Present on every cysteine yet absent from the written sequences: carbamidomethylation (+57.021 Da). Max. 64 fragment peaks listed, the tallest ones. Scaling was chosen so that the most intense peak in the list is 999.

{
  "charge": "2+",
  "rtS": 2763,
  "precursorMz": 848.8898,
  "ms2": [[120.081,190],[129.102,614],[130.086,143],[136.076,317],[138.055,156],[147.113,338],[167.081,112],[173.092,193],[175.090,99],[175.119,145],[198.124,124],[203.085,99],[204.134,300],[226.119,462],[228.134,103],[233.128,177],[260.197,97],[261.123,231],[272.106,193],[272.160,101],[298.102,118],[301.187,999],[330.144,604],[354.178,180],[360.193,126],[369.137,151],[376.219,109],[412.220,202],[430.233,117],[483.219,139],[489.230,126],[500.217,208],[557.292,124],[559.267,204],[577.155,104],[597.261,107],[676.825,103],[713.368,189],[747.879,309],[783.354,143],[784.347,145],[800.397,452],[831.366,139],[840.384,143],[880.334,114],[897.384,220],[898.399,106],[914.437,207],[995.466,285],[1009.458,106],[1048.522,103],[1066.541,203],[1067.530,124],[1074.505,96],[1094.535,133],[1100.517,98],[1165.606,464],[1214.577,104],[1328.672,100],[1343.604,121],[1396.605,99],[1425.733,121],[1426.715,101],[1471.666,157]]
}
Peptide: PQQENWNPCLEPGK
Match confidence: 99%
Modifications: only the fixed ones | Molecular formula: C73H109N21O24S | Calculated monoisotopic mass: 1695.7675 Da | Mass error: -1.4 ppm | Bonds covered: 10 of 13 | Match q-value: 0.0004 | Protein: Biotinidase (A0A8C4ELY3) | Species: Dicentrarchus labrax | Stretches of unproven order: P1-Q2, P8-L10
Ions assigned: 129.102 y1-H2O; 130.086 y1-NH3; 147.113 y1; 198.124 a2; 204.134 y2; 226.119 b2; 301.187 y3; 354.178 b3; 412.220 y4-H2O; 430.233 y4; 483.219 b4; 500.217 int. PCLE; 597.261 b5; 800.397 y7; 840.384 p-NH3^2+; 897.384 b7; 914.437 y8; 1100.517 y9; 1214.577 y10; 1343.604 y11; 1396.605 b11; 1471.666 y12

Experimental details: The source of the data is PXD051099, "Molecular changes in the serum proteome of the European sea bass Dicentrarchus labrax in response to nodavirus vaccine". organism=Dicentrarchus labrax. The sample: material: blood serum. Peptides were generated by digestion with trypsin. Instrument of acquisition: Orbitrap Exploris 480.